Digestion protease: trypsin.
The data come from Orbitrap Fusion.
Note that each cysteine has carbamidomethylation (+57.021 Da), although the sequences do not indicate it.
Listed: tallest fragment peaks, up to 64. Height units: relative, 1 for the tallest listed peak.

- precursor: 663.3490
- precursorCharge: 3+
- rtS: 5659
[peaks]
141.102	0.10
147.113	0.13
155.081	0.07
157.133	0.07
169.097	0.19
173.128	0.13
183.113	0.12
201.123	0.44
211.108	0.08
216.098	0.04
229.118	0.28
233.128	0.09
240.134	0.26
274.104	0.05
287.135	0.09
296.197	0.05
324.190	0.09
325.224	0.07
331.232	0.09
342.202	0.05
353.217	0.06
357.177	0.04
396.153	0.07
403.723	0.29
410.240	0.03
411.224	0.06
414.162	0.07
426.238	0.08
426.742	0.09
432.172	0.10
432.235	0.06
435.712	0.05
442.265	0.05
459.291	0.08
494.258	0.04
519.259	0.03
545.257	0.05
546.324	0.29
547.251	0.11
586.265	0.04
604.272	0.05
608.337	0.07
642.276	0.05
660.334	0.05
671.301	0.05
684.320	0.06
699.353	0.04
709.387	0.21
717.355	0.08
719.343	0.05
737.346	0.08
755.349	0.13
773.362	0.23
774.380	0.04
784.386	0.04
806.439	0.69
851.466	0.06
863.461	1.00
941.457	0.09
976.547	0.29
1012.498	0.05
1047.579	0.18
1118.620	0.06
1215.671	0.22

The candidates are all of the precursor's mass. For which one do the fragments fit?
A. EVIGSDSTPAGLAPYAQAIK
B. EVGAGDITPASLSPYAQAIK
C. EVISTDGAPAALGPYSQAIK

Choice C, EVISTDGAPAALGPYSQAIK.

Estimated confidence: 0.99
Assignments: y8 at 863.461 | y7 at 806.439 | a2 at 201.123 | y7(2+) at 403.723 | y9 at 976.547 | y5 at 546.324 | b2 at 229.118 | internal APA at 240.134 | b8 at 773.362 | y12 at 1215.671 | y6 at 709.387 | internal AP at 169.097 | y10 at 1047.579 | b8-H2O at 755.349 | y1 at 147.113 | internal PYSQA at 547.251 | internal AP-CO at 141.102 | y3 at 331.232 | internal SQA at 287.135 | b10 at 941.457 | b3-H2O at 324.190 | y4 at 459.291 | b2-H2O at 211.108 | y12(2+) at 608.337 | internal GP at 155.081 | y11 at 1118.620 | internal PAAL at 353.217 | b7-H2O at 684.320 | b4-H2O at 411.224 | y8(2+) at 432.235 | b11 at 1012.498 | internal TDG at 274.104 | internal PYSQAI at 660.334 | y4-NH3 at 442.265 | b3 at 342.202 | internal SQ at 216.098 | internal PAALG at 410.240